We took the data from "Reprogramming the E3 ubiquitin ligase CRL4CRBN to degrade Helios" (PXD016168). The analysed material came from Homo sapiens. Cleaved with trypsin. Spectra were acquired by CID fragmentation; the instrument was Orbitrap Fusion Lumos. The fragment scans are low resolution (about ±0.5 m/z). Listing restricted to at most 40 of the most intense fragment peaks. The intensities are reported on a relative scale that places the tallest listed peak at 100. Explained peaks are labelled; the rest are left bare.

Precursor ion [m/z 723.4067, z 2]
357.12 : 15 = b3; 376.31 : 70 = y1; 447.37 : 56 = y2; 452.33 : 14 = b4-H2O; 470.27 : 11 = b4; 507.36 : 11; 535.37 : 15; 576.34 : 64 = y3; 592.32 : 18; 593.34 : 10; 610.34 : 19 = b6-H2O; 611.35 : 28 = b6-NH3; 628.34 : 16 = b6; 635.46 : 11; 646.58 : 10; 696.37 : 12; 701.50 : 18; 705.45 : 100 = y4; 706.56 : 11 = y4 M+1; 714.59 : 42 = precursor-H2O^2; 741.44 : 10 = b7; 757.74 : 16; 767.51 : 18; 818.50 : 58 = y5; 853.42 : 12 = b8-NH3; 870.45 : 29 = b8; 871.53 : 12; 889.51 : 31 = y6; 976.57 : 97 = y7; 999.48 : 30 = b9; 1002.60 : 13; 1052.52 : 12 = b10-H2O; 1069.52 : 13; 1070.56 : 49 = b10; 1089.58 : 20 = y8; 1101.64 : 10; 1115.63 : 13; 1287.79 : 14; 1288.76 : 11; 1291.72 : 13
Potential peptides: {"ENLISALEEAK(tmt)": "99%"}
Formula: C60[13C]4H109N14[15N]O22
Explained intensity: 77%
Source protein: Trifunctional purine biosynthetic protein adenosine-3 (GART, P22102)
Protein positions: 394-404
Protein's organism: Homo sapiens
Observed mass: 1444.799 Da